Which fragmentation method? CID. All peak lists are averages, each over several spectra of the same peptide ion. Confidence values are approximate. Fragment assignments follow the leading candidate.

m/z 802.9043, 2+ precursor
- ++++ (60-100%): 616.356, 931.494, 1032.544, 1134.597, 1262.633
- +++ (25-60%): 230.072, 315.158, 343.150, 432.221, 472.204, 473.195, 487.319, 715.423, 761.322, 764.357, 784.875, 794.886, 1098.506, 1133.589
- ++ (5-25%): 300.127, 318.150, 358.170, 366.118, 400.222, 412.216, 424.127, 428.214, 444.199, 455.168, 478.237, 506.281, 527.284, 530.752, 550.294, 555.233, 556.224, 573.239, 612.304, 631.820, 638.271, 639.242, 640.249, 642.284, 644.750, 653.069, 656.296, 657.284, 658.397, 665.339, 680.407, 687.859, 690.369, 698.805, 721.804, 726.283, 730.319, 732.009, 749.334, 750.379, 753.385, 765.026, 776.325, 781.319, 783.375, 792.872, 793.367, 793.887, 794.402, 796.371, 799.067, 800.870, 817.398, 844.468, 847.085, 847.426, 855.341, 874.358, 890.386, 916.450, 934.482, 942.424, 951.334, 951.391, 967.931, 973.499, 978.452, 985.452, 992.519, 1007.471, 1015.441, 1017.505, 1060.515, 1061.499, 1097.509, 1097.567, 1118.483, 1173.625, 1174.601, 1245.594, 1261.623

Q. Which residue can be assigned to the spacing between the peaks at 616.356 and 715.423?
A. The spacing of 99.067 matches valine (V), whose residue mass is 99.068.

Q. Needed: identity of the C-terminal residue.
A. Lysine (K).

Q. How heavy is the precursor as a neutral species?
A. The m/z less the proton mass (1.00728), all multiplied by 2, is 1603.794 Da.

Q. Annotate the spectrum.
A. 487.319 is y4; 616.356 is y5; 715.423 is y6; 844.468 is y7; 931.494 is y8; 1032.544 is y9; 1133.589 is y10; 1262.633 is y11; 631.820 is y11²⁺; 230.072 is b2; 343.150 is b3; 472.204 is b4; 573.239 is b5; 761.322 is b7; 890.386 is b8; 1118.483 is b10; 1245.594 is y11-NH3; 455.168 is b4-NH3; 555.233 is b5-H2O; 556.224 is b5-NH3; 656.296 is b6-H2O; 315.158 is a3; 444.199 is a4; 793.887 is precursor-H2O²⁺; 794.402 is precursor-NH3²⁺

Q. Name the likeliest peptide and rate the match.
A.
  DNIETTSEVENILK (0.99)

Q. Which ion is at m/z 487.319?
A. Peak m/z 487.319 -> y4: the last 4 residues (NILK), charge 1+.